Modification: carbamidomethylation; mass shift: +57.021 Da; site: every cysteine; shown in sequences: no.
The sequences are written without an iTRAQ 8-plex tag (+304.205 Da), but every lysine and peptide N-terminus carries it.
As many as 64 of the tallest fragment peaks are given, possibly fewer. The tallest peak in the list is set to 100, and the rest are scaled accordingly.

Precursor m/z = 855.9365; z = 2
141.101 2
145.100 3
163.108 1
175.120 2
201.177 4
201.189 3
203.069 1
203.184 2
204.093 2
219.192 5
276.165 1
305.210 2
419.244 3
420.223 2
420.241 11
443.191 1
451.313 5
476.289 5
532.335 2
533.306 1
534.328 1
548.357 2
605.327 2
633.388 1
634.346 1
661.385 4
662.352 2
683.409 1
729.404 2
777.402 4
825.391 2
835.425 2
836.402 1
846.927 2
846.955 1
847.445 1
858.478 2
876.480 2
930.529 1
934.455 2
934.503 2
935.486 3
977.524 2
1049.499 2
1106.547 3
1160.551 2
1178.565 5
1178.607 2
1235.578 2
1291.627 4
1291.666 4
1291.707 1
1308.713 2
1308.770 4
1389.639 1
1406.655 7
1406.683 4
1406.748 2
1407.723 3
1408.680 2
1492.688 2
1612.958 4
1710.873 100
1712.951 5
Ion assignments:
| m/z | ion |
|---|---|
| 175.120 | y1 |
| 276.165 | y2 |
| 420.241 | b1 |
| 476.289 | y4 |
| 605.327 | y5 |
| 777.402 | b4 |
| 835.425 | y7 |
| 846.927 | p-18(2+) |
| 977.524 | b6 |
| 1049.499 | y9 |
| 1106.547 | b7 |
| 1160.551 | y10-18 |
| 1178.565 | y10 |
| 1235.578 | b8 |
| 1291.627 | y11 |
| 1710.873 | p |
Putative peptide: DIEDVTEETVTR
Probability correct: 99%
Error: -2.4 ppm
Explained intensity: 56%
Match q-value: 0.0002
Measured neutral mass: 1709.858 Da
Order not fixed by the main ion series: T9-V10

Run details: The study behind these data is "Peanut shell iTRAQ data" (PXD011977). Organism: Arachis hypogaea. Experimental condition: run type: fraction series; material: shell; extract: high-pH reversed-phase peptide fraction; itraq channels: mixed treatment conditions. Proteolytic enzyme: trypsin. Instrument for these spectra: TripleTOF 5600.